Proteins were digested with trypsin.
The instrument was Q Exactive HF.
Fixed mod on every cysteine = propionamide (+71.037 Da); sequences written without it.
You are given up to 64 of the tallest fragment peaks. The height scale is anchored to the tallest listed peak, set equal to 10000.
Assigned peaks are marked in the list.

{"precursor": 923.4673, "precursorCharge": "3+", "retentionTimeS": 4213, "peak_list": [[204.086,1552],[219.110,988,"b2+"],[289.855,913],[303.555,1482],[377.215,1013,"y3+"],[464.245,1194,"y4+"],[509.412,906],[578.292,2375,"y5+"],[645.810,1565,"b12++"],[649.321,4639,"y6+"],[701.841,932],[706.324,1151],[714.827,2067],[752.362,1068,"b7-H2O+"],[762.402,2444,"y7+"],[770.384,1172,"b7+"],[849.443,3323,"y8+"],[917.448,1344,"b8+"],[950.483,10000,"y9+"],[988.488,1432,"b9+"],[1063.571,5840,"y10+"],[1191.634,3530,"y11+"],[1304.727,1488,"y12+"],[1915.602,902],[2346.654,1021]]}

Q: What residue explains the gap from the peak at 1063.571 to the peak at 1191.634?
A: The spacing comes out at 128.063. That corresponds to glutamine (Q), residue mass 128.059.

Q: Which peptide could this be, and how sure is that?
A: FAAEHTIFASNTSSLQITSLANSTTR
Posterior probability: 99%

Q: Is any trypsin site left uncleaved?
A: It has none.